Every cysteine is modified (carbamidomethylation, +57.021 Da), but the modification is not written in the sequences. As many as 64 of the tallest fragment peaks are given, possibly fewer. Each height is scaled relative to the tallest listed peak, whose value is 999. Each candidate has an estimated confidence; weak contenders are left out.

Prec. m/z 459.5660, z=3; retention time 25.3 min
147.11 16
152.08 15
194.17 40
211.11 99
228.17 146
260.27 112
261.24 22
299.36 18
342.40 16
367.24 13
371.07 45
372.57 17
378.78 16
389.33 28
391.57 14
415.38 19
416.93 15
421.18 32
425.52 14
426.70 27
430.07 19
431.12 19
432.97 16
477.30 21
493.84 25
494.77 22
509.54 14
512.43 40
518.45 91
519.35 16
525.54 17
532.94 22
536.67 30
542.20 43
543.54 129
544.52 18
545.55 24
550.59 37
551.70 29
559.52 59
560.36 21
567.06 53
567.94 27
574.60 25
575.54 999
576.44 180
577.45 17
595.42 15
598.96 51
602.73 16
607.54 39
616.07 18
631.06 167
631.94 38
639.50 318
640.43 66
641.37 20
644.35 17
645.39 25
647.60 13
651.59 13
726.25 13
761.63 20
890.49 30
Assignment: VQNIRDM[Oxidation]DELK - high
Mods: oxidation on M7
Calculated mass: 1375.6766 Da
Explained intensity: 51%
Bonds covered: 5 of 10
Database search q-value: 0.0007
Source protein: Thioredoxin domain-containing protein 8 (TXNDC8, A0A8D0J108)
Residues: 2-12
Fragment annotation: 211.11: b2-NH3; 228.17: b2; 260.27: y2; 389.33: y3; 518.45: y8(2+); 559.52: b9(2+); 575.54: y9(2+); 639.50: y10(2+)

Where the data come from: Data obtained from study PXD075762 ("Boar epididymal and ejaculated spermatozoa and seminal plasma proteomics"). The sample was taken from Sus scrofa domesticus. Cleaved with trypsin. How were the spectra acquired? On LTQ Orbitrap Velos, using CID. MS2 resolution: low (0.5 m/z tolerance).